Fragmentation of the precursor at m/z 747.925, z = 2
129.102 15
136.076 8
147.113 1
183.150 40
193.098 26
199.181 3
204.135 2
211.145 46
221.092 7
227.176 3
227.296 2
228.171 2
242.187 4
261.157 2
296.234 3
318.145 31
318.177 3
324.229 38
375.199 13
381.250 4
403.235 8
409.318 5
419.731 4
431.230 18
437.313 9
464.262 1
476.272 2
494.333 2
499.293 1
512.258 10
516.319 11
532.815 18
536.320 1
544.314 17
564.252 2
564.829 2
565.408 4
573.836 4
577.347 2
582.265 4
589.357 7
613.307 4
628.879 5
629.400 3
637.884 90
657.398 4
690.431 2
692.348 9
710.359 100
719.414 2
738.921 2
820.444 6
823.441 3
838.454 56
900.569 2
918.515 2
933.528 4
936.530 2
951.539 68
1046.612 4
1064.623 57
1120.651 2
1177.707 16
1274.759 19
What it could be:
1) GYPIIIKPTHGGGGK | 99%
Elemental formula: C69H111N19O18; Monoisotopic mass: 1493.8354 Da; Share of listed intensity explained: 95%; Bond coverage: 14 of 14; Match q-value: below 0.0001; Precursor neutral mass: 1493.835 Da
Fragment matches: 129.102 (y1-H2O); 136.076 (imm Y); 147.113 (y1); 183.150 (internal PI-CO); 193.098 (a2); 199.181 (internal II-CO); 204.135 (y2); 211.145 (internal PI); 221.092 (b2); 227.176 (internal II); 242.187 (internal IK); 261.157 (y3); 318.145 (b3); 318.177 (y4); 324.229 (internal PII); 375.199 (y5); 403.235 (a4); 419.731 (y9 2+); 431.230 (b4); 437.313 (internal PIII); 464.262 (internal KPTH); 476.272 (y10 2+); 512.258 (y6); 516.319 (a5); 532.815 (y11 2+); 544.314 (b5); 565.408 (internal PIIIK); 589.357 (y12 2+); 613.307 (y7); 628.879 (y13-H2O 2+); 629.400 (a6); 637.884 (y13 2+); 657.398 (b6); 692.348 (y8-H2O); 710.359 (y8); 719.414 (y14 2+); 738.921 (prec-H2O 2+); 820.444 (y9-H2O); 838.454 (y9); 933.528 (y10-H2O); 951.539 (y10); 1046.612 (y11-H2O); 1064.623 (y11); 1120.651 (b10); 1177.707 (y12); 1274.759 (y13)

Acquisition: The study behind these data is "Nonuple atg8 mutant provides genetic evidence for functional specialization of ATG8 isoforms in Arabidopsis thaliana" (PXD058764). Sampled organism(s): Arabidopsis thaliana. The sample: strain: Col-0; material: seedlings, 7-day-old; extract: streptavidin pull-down of biotinylated proteins, on-bead trypsin digest. The peptides come from proteins digested with trypsin. Spectra were acquired by HCD fragmentation; the instrument was Orbitrap Exploris 480.